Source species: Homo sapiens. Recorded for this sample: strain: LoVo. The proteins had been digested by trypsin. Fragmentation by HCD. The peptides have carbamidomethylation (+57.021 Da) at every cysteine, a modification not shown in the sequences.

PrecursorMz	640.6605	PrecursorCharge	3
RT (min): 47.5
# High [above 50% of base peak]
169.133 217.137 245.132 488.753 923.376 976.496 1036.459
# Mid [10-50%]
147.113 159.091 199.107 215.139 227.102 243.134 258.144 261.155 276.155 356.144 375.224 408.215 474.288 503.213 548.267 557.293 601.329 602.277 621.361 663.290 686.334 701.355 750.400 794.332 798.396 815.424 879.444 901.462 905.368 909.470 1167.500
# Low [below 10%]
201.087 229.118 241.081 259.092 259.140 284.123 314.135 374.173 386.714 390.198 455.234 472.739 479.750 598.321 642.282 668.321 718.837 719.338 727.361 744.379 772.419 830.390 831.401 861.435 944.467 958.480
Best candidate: [Carbamyl]-SKKVEEAEPEEFVVEK (prob. 99%)
Chemical formula: C84H134N20O31
Calculated monoisotopic mass: 1918.9524 Da
Intensity explained: 38%
Backbone bonds with an ion: 11 of 15
Organism: Homo sapiens
Stretches of unproven order: S1-K2, K3-E6
Marked peaks: 147.113 y1, 258.144 y2-H2O, 259.140 b2, 276.155 y2, 356.144 EPE internal, 375.224 y3, 408.215 b7^2+, 472.739 b8^2+, 474.288 y4, 479.750 y8-H2O^2+, 488.753 y8^2+, 503.213 PEEF internal, 598.321 b5-NH3, 602.277 PEEFV internal, 621.361 y5, 727.361 b6-NH3, 744.379 b6, 750.400 y6, 798.396 b7-NH3, 815.424 b7, 861.435 y7-H2O, 879.444 y7, 944.467 b8, 958.480 y8-H2O, 976.496 y8